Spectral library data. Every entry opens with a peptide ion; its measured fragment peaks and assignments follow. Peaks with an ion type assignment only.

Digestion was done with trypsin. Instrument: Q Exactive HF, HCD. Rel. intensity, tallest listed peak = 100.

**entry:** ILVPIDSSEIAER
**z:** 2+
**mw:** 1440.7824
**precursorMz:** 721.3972
Ion m/z | Height | label
---: | ---: | ---:
157.13 | 3 | internal IA-CO
158.09 | 2 | y1-NH3
169.13 | 4 | internal VP-CO
175.12 | 16 | y1
183.15 | 47 | internal PI-CO
185.13 | 2 | internal IA
185.16 | 6 | internal LV-CO
197.13 | 5 | internal VP
199.18 | 63 | a2
201.12 | 4 | internal ID-CO
211.14 | 15 | internal PI
213.16 | 2 | internal LV
217.08 | 3 | internal SE
227.18 | 100 | b2
229.12 | 2 | internal ID
304.16 | 2 | y2
326.17 | 9 | internal PID
326.24 | 4 | b3
330.17 | 2 | internal SEI
375.20 | 4 | y3
413.20 | 2 | internal PIDS
488.29 | 6 | y4
558.78 | 6 | y10(2+)
617.33 | 4 | y5
629.28 | 3 | internal PIDSSE
704.36 | 8 | y6
791.39 | 25 | y7
888.41 | 2 | y8-H2O
889.40 | 2 | y8-NH3
906.42 | 48 | y8
1019.50 | 18 | y9
1098.54 | 3 | y10-H2O
1099.54 | 3 | y10-NH3
1116.55 | 91 | y10
1215.62 | 9 | y11
How sure: 99%

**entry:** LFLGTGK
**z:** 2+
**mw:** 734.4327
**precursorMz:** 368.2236
Ion m/z | Height | label
---: | ---: | ---:
120.08 | 100 | immonium F
129.10 | 32 | y1-H2O
130.09 | 15 | y1-NH3
143.12 | 27 | internal LG-CO
147.11 | 26 | y1
159.08 | 1 | internal GT
171.11 | 6 | internal LG
186.12 | 4 | y2-H2O
187.11 | 1 | y2-NH3
204.13 | 13 | y2
233.16 | 27 | a2
261.16 | 7 | b2
287.17 | 2 | y3-H2O
305.18 | 4 | y3
344.19 | 2 | y4-H2O
362.20 | 9 | y4
457.27 | 2 | y5-H2O
475.29 | 11 | y5
622.36 | 5 | y6
How sure: 99%

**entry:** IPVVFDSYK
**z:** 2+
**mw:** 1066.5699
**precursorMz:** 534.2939
Ion m/z | Height | label
---: | ---: | ---:
120.08 | 100 | immonium F
129.10 | 44 | y1-H2O
130.09 | 19 | y1-NH3
136.08 | 67 | immonium Y
147.11 | 32 | y1
183.15 | 18 | a2
211.14 | 20 | b2
296.20 | 9 | internal PVV
310.18 | 8 | y2
350.13 | 4 | internal FDS
397.21 | 15 | y3
512.24 | 6 | y4
558.29 | 4 | internal PVVFD
659.30 | 20 | y5
758.37 | 42 | y6
857.44 | 23 | y7
954.49 | 11 | y8
How sure: 99%

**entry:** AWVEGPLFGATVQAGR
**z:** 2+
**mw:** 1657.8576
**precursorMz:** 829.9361
Ion m/z | Height | label
---: | ---: | ---:
120.08 | 5 | immonium F
127.09 | 5 | internal GP-CO
155.08 | 7 | internal GP
159.09 | 13 | immonium W
175.12 | 5 | y1
183.15 | 9 | internal PL-CO
201.12 | 4 | internal TV
211.14 | 6 | internal PL
228.13 | 1 | internal VQ
229.12 | 7 | internal VE
230.13 | 27 | a2
232.14 | 5 | y2
258.12 | 100 | b2
266.11 | 4 | internal EGP-H2O
268.17 | 5 | internal GPL
284.12 | 2 | internal EGP
286.14 | 6 | internal VEG
303.18 | 5 | y3
357.19 | 10 | b3
397.21 | 1 | internal EGPL
414.21 | 2 | y4-NH3
431.24 | 6 | y4
486.24 | 1 | b4
530.30 | 4 | y5
587.32 | 1 | y12(2+)
631.35 | 7 | y6
702.39 | 5 | y7
759.41 | 37 | y8
906.48 | 20 | y9
1019.57 | 3 | y10
1116.62 | 20 | y11
1173.64 | 27 | y12
1284.68 | 2 | y13-H2O
1285.67 | 3 | y13-H2O M+1
1302.68 | 19 | y13
1401.76 | 6 | y14
How sure: 99%

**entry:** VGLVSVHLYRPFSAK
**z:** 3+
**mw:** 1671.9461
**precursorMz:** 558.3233
Ion m/z | Height | label
---: | ---: | ---:
120.08 | 29 | immonium F
129.10 | 55 | a2
130.09 | 21 | y1-NH3
136.08 | 100 | immonium Y
143.12 | 35 | internal GL-CO
147.11 | 36 | y1
157.10 | 25 | b2
159.11 | 11 | internal VS-CO
171.11 | 20 | internal GL
185.16 | 20 | internal LV-CO
187.11 | 10 | internal VS
201.12 | 9 | y2-NH3
213.16 | 8 | internal LV
218.15 | 8 | y2
223.16 | 9 | internal HL-CO
251.15 | 11 | internal HL
270.18 | 29 | b3
306.16 | 7 | internal SVH-H2O
324.17 | 16 | internal SVH
549.30 | 14 | y5
609.35 | 8 | y10(2+)
652.86 | 29 | y11(2+)
702.40 | 27 | y12(2+)
705.41 | 12 | y6
787.44 | 34 | y14(2+)
868.47 | 46 | y7
981.55 | 50 | y8
1118.61 | 41 | y9
1304.71 | 13 | y11
How sure: 99%

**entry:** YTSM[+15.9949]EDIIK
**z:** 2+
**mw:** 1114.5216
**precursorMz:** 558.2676
Ion m/z | Height | label
---: | ---: | ---:
129.10 | 42 | y1-H2O
130.09 | 15 | y1-NH3
136.08 | 100 | immonium Y
147.11 | 27 | y1
237.12 | 19 | a2
242.19 | 5 | y2-H2O
247.11 | 6 | b2-H2O
260.20 | 7 | y2
265.12 | 6 | b2
479.14 | 4 | internal SM[+15.9949]ED
617.35 | 4 | y5
787.42 | 10 | y7-CH4SO
851.42 | 9 | y7
888.47 | 6 | y8-CH4SO
952.47 | 5 | y8
How sure: 99%